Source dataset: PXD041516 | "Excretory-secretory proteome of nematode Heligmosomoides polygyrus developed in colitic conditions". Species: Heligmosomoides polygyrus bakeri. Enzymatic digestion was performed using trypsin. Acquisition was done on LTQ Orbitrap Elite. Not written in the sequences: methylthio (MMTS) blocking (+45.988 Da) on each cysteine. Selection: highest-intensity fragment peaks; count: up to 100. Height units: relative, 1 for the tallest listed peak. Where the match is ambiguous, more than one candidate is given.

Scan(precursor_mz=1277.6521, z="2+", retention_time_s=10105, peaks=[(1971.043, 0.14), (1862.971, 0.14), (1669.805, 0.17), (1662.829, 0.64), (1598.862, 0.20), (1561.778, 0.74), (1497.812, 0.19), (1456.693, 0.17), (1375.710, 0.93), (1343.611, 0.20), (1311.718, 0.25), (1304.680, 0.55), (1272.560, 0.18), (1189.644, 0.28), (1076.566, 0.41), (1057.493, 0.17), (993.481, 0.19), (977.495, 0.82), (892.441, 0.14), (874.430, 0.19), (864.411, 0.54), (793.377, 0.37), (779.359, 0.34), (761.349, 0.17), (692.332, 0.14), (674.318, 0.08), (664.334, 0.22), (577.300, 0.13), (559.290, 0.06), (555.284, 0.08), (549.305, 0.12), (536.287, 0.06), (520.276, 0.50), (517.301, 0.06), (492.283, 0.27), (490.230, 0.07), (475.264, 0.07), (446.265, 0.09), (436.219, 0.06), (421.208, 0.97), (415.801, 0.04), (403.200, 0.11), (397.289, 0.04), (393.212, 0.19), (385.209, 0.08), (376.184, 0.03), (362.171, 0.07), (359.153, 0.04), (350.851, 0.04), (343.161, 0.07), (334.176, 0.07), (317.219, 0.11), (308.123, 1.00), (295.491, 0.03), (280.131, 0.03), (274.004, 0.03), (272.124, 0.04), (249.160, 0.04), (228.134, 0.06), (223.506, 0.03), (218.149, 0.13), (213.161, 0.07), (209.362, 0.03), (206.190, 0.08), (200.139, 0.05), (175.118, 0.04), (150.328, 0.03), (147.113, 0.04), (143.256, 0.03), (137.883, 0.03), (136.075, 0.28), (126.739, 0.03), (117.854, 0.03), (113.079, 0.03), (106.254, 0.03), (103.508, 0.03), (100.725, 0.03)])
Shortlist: {"SGYLVGDSLTWADLVLAEM(+15.99)AEVAK": "highly likely"}
Elemental formula: C114H180N26O38S
Backbone bonds with an ion: 21 of 23
Precursor neutral mass: 2553.290 Da
Order not shown by the fragments: S1-Y3
Fragment ions:
308.123: b(3)
421.208: b(4)
1375.710: y(13)
977.495: y(9)
1561.778: y(14)
1662.829: y(15)
1304.680: y(12)
864.411: y(8)
520.276: b(5)
1076.566: y(10)
793.377: y(7)
779.359: b(8)
1189.644: y(11)
136.075: Imm-Y
492.283: a(5)
1311.718: y(13)-CH4SO
664.334: y(6)
393.212: a(4)
993.481: b(10)
874.430: b(9)-H2O
761.349: b(8)-H2O
692.332: b(7)
892.441: b(9)
1862.971: y(17)
577.300: b(6)
218.149: y(2)
549.305: a(6)
403.200: b(4)-H2O
317.219: y(3)
446.265: y(4)
674.318: b(7)-H2O
385.209: internal LVGD
213.161: internal LV
334.176: internal GYL
517.301: y(5)
559.290: b(6)-H2O
200.139: y(2)-H2O
272.124: internal VGD
147.113: y(1)
280.131: a(3)